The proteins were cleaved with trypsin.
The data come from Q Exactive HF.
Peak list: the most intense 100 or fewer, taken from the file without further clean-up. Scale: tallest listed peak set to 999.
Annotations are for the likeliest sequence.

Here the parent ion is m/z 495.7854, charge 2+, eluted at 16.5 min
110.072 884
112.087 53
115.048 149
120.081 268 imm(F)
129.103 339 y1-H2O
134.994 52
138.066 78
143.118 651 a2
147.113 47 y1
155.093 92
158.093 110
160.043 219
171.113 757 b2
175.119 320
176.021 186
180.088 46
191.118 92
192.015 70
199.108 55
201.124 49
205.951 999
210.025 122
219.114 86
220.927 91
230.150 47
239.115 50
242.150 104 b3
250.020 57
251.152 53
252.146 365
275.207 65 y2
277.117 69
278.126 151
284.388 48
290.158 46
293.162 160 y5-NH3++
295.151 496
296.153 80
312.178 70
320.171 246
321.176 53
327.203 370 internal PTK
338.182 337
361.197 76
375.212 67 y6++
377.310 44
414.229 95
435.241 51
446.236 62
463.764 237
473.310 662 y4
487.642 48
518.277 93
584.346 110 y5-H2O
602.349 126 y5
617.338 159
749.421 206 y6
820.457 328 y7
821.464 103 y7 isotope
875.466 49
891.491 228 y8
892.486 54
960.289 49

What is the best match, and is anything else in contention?
1) VAAFEPTKK, 0.99